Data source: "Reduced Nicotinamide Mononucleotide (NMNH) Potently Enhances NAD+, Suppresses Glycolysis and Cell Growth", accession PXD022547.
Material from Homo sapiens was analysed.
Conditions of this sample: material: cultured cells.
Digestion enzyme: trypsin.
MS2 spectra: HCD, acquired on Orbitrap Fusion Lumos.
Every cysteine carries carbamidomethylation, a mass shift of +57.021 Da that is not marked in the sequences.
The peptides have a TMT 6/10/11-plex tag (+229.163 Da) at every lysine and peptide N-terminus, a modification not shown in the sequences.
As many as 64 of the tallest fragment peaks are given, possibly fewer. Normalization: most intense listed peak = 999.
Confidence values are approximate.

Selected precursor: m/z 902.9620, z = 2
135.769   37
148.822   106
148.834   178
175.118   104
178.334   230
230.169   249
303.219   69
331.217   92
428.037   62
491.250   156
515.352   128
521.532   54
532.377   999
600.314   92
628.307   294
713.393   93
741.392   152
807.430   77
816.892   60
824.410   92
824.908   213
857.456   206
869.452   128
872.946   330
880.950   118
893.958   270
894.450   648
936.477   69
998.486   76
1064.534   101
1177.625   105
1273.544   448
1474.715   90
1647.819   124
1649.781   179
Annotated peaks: y(1)+ 175.118, y(2)+ 532.377, y(4)+ 807.430, y(5)+ 936.477, y(6)+ 1064.534, y(7)+ 1177.625, y(9)+ 1474.715, b(1)+ 331.217, b(2)+ 491.250, b(3)+ 628.307, b(4)+ 741.392, b(5)+ 869.452, b(6)+ 998.486, b(8)+ 1273.544, y(2)-NH3+ 515.352, a(1)+ 303.219, a(3)+ 600.314, a(4)+ 713.393, precursor-H2O++ 893.958, precursor-NH3++ 894.450, tag ion 230.169
Peptide matches:
  TCHIQECDKR | almost certain, 99%
Chemical formula: C68[13C]8H127N21[15N]2O23S2; Calculated monoisotopic mass: 1803.9126 Da; Precursor error: -1.7 ppm; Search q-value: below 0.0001; Source protein: Thrombospondin-1 (THBS1, P07996); Protein positions: 422-431; Order not fixed by the main ion series: C7-D8